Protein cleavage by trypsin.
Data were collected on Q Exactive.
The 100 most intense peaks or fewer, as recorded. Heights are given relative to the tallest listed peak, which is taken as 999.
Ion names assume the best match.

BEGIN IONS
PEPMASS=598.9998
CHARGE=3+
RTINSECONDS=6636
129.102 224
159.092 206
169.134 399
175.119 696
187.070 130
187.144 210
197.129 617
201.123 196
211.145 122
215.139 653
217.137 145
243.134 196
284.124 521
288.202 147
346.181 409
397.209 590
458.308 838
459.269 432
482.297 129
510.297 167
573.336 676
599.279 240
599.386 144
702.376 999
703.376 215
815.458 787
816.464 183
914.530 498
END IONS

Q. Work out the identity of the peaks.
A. y1 at 175.119 | GE internal at 187.070 | a2 at 215.139 | b2 at 243.134 | EPG internal at 284.124 | y2 at 288.202 | LEPG internal at 397.209 | y4 at 458.308 | y5 at 573.336 | y6 at 702.376 | y6+i at 703.376 | y7 at 815.458 | y7+i at 816.464 | y8 at 914.530

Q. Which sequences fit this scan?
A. ELEPGELLVIEN(deam)GLLR
Conf.: almost certain

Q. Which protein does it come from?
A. Amidophosphoribosyltransferase (purF, Q1DDB0), residues 225 to 240.

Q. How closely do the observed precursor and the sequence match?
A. Taking 598.9998 as the calculated m/z, the error equals +0.1 ppm.

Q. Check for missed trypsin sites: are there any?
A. Zero missed sites.

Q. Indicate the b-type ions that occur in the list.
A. b2.